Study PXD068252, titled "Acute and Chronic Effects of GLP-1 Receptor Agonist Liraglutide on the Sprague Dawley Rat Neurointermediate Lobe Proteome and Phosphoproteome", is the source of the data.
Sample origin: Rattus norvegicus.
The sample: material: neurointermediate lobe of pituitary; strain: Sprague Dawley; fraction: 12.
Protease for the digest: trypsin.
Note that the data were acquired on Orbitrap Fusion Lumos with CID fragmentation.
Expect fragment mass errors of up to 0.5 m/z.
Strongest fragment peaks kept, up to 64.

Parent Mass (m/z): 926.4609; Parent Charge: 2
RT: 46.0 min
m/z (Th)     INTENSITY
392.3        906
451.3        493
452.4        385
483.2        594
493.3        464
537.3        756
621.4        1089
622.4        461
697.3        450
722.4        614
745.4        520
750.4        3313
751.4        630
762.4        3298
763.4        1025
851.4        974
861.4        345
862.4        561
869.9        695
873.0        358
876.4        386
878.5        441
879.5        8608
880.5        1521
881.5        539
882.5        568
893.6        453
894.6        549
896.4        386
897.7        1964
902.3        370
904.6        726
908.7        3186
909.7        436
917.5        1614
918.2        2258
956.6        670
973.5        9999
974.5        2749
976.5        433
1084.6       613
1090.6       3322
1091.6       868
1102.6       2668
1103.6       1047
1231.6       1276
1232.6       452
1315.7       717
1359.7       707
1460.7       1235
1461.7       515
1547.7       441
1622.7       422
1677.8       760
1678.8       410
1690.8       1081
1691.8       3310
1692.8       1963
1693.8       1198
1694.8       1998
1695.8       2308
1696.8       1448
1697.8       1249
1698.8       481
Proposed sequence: [TMTpro]-STQEEPNPQSFQR
Estimated confidence: almost certain, 99%
Mods: a TMTpro tag on the N-terminus; Chemical formula: C72[13C]7H123N21[15N]2O28; Calculated monoisotopic mass: 1850.9083 Da; Cleavages seen: 9 of 12; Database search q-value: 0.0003; Protein: Coiled-coil domain-containing protein 80 (Ccdc80, Q6QD51); Species: Rattus norvegicus
Ion assignments: 537.3 y4; 762.4 y6; 876.4 y7; 973.5 y8; 1102.6 y9; 1231.6 y10; 1359.7 y11; 1460.7 y12; 392.3 b1; 493.3 b2; 621.4 b3; 750.4 b4; 879.5 b5; 976.5 b6; 1090.6 b7; 1315.7 b9; 1677.8 b12; 745.4 y6-NH3; 956.6 y8-NH3; 1084.6 y9-H2O; 861.4 b5-H2O; 862.4 b5-NH3; 722.4 a4; 851.4 a5; 917.5 prec-H2O 2+; 622.4 b3 13C; 751.4 b4 13C; 763.4 y6 13C; 880.5 b5 13C; 974.5 y8 13C; 1091.6 b7 13C; 1103.6 y9 13C; 1232.6 y10 13C; 1461.7 y12 13C; 1678.8 b12 13C